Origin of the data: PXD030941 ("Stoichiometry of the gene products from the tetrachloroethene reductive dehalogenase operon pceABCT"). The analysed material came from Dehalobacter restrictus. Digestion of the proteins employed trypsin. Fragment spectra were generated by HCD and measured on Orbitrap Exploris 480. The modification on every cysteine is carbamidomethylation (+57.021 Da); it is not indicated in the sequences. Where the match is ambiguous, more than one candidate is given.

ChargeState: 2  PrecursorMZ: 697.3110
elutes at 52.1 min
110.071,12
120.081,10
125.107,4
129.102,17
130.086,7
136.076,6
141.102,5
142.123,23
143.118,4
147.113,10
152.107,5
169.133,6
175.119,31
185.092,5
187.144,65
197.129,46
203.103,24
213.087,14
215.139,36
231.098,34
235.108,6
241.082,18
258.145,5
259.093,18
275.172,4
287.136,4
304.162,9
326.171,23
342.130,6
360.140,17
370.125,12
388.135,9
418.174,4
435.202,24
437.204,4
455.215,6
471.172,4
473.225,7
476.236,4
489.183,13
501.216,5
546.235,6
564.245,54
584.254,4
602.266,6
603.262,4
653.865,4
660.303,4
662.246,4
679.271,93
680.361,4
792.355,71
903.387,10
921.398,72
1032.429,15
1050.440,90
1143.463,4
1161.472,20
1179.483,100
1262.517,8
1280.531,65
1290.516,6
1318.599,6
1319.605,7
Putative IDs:
#1 ITEEEIDEMER (0.99)
Mods: none; Formula: C56H92N14O25S; Explained intensity: 85%; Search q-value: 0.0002; Order not shown by the fragments: none
Fragment ions: 175.119 -> y1; 304.162 -> y2; 435.202 -> y3; 564.245 -> y4; 679.271 -> y5; 792.355 -> y6; 921.398 -> y7; 1050.440 -> y8; 1179.483 -> y9; 1280.531 -> y10; 215.139 -> b2; 473.225 -> b4; 602.266 -> b5; 287.136 -> y2-NH3; 418.174 -> y3-NH3; 546.235 -> y4-H2O; 662.246 -> y5-NH3; 903.387 -> y7-H2O; 1032.429 -> y8-H2O; 1161.472 -> y9-H2O; 1262.517 -> y10-H2O; 197.129 -> b2-H2O; 326.171 -> b3-H2O; 455.215 -> b4-H2O; 584.254 -> b5-H2O; 187.144 -> a2; 203.103 -> internal TE-CO; 213.087 -> internal TE-H2O; 231.098 -> internal TE; 241.082 -> internal EE-H2O; 259.093 -> internal EE; 342.130 -> internal TEE-H2O; 360.140 -> internal TEE; 370.125 -> internal EEE-H2O; 388.135 -> internal EEE; 489.183 -> internal TEEE; 501.216 -> internal EEEI